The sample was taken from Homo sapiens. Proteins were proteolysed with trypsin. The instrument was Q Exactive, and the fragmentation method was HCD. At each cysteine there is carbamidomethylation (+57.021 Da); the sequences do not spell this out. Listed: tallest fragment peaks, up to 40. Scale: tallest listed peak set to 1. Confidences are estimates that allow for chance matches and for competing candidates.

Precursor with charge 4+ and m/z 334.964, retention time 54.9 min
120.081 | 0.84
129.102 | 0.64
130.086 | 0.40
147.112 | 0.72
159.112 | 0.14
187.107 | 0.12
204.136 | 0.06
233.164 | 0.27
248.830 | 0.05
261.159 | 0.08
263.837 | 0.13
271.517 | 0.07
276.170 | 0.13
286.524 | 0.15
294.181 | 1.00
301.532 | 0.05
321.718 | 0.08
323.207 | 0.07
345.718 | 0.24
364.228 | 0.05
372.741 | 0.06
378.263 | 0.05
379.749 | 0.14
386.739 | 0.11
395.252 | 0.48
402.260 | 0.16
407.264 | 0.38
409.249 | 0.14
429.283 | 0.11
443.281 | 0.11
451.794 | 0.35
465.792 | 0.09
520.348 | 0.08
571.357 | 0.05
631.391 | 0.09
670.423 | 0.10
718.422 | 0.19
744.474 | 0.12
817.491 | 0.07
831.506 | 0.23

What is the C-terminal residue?
Lysine, written K.

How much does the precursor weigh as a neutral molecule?
Subtract 1.00728 from the m/z and multiply the result by 4: 1335.827 Da.

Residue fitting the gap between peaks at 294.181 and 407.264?
That is a gap of 113.083, so it matches leucine or isoleucine (L/I) (residue mass 113.084).

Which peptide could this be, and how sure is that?
1) VSKKNIFLLFK (99%)

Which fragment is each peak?
120.081 -> F immonium; 129.102 -> y1-H2O; 130.086 -> y1-NH3; 147.112 -> y1; 159.112 -> a2; 187.107 -> b2; 204.136 -> y3^2; 233.164 -> internal IF-CO; 261.159 -> internal IF; 276.170 -> y2-H2O; 294.181 -> y2; 407.264 -> y3; 409.249 -> b7^2; 465.792 -> b8^2; 520.348 -> y4; 670.423 -> b6; 817.491 -> b7

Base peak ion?
The ion at m/z 294.181 is y2, corresponding to the last 2 residues (FK), charge 1+.

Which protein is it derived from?
Double-stranded RNA-specific adenosine deaminase (ADAR, P55265), residues 1156 to 1166.

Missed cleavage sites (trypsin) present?
Missed after K3 and K4; count 2.

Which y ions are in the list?
y1, y2, y3 and y4.